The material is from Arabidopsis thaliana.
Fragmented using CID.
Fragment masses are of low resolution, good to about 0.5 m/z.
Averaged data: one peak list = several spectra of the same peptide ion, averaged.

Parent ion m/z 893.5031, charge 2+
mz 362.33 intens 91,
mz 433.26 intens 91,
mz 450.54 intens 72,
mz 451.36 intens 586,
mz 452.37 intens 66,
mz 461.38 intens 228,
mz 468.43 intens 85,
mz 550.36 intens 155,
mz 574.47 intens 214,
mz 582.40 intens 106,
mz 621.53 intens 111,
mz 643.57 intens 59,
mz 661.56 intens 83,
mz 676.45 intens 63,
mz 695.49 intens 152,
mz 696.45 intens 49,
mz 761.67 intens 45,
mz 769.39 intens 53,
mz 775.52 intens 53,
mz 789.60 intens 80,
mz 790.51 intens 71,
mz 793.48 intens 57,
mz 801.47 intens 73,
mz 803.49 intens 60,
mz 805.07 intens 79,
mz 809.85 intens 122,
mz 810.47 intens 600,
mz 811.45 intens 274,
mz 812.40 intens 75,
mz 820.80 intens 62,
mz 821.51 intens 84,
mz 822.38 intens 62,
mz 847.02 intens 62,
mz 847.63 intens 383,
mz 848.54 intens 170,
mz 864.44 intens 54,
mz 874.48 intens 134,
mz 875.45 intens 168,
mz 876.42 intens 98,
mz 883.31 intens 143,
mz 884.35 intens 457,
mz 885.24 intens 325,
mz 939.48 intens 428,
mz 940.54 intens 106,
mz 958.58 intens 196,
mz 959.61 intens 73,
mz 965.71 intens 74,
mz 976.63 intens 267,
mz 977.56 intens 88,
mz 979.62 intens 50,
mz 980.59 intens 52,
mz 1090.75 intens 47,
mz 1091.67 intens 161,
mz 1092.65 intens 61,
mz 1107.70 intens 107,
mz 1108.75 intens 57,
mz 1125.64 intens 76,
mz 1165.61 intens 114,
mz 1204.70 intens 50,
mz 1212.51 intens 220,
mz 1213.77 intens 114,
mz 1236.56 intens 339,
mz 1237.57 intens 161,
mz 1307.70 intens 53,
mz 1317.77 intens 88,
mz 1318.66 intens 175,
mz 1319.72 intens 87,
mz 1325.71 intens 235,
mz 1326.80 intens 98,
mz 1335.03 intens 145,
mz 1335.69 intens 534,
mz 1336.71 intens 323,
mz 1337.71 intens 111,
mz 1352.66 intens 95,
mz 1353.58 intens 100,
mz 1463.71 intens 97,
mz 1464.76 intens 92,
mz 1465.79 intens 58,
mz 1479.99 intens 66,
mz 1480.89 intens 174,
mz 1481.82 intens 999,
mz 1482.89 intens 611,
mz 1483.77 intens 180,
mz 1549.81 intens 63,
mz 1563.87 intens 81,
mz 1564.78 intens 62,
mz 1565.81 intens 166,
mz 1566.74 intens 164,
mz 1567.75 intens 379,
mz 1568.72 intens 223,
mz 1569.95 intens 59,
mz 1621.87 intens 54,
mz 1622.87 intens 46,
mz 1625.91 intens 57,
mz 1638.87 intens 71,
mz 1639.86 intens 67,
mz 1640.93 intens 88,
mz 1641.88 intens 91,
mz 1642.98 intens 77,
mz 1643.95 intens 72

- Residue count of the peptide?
  Residue count: 11.

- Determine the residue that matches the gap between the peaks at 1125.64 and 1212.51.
  The spacing comes out at 86.87. That corresponds to serine (S), residue mass 87.03.

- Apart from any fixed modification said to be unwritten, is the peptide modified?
  Yes. To be listed: an iTRAQ 8-plex tag on the N-terminus, carbamidomethylation on C5 and an iTRAQ 8-plex tag on K11.

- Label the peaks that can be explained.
  y1+ +K(itraq8) = 451.36, y2+ +V = 550.36, y6+ = 965.71, y7+ +C(cam) = 1125.64, y8+ +S = 1212.51, y9+ +L = 1325.71, b1+ +(itraq8)-G = 362.33, b2+ +V = 461.38, b3+ +L = 574.47, b4+ +S = 661.56, b5+ +C(cam) = 821.51, b7+ +AS = 979.62, b8+ +Q = 1107.70, b9+ +E = 1236.56, b10+ +V = 1335.69, y4-H2O+ = 789.60, b4-H2O+ = 643.57, b5-H2O+ = 803.49, b6-H2O+ = 874.48, b8-NH3+ = 1090.75, b10-H2O+ = 1317.77, b10-NH3+ = 1318.66, a5+ = 793.48, a6+ = 864.44, a2+ or y1-H2O+ = 433.26, prec-H2O++ = 884.35, y1+ 13C = 452.37, b8+ 13C = 1108.75, b9+ 13C = 1237.57, b10-NH3+ 13C = 1319.72, y9+ 13C = 1326.80, b10+ 13C = 1336.71

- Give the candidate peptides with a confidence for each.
  (itraq8)-GVLSC(cam)ASQEVK(itraq8), probability 99%

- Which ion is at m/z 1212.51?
  Peak at m/z 1212.51, assigned y8+: the last 8 residues (SCASQEVK), charge 1+.

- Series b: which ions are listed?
  b1, b2, b3, b4, b5, b7, b8, b9 and b10.

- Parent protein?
  Eukaryotic translation initiation factor 3 subunit A (TIF3A1, Q9LD55), residues 385 to 395.